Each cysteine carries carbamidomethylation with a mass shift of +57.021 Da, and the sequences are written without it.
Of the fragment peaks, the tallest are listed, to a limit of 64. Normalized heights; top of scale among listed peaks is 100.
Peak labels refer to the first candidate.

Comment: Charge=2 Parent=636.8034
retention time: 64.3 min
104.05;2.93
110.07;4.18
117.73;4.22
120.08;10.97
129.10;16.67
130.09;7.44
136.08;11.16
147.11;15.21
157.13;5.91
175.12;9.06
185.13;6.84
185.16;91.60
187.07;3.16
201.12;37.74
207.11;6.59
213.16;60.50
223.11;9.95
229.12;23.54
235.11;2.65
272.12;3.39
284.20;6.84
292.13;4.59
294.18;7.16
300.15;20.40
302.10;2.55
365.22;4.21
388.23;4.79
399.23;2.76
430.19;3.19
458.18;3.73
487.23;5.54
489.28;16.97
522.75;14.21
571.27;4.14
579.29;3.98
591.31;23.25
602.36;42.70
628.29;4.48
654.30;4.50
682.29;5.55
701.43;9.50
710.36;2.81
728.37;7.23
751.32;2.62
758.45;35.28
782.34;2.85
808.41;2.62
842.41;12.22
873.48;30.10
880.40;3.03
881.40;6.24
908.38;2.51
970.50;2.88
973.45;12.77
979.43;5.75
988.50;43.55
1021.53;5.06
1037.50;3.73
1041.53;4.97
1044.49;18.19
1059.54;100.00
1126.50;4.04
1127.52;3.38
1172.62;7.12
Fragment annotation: [(147.11, "y(1)"), (294.18, "y(2)"), (365.22, "y(3)"), (591.31, "y(5)"), (728.37, "y(6)"), (842.41, "y(7)"), (973.45, "y(8)"), (487.23, "y(8)(2+)"), (1044.49, "y(9)"), (522.75, "y(9)(2+)"), (579.29, "y(10)(2+)"), (229.12, "b(2)"), (300.15, "b(3)"), (682.29, "b(6)"), (908.38, "b(8)"), (979.43, "b(9)"), (1126.50, "b(10)"), (129.10, "y(1)-18"), (130.09, "y(1)-17"), (710.36, "y(6)-18"), (201.12, "a(2)"), (654.30, "a(6)"), (880.40, "a(8)"), (628.29, "precursor-17(2+)"), (104.05, "Imm-M"), (110.07, "Imm-H"), (120.08, "Imm-F")]
Peptide call: DLAMNHPEAFK
Probability: 99%
Modified residues: none
Chemical formula: C56H85N15O17S
Error: -3.6 ppm
Intensity explained: 33%
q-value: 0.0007
Precursor neutral mass: 1271.592 Da
Order not shown by the fragments: P7-E8

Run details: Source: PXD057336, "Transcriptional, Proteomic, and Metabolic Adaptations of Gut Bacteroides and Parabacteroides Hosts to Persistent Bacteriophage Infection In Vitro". Protease: trypsin. Fragmentation by HCD; spectra measured on Orbitrap Exploris 480.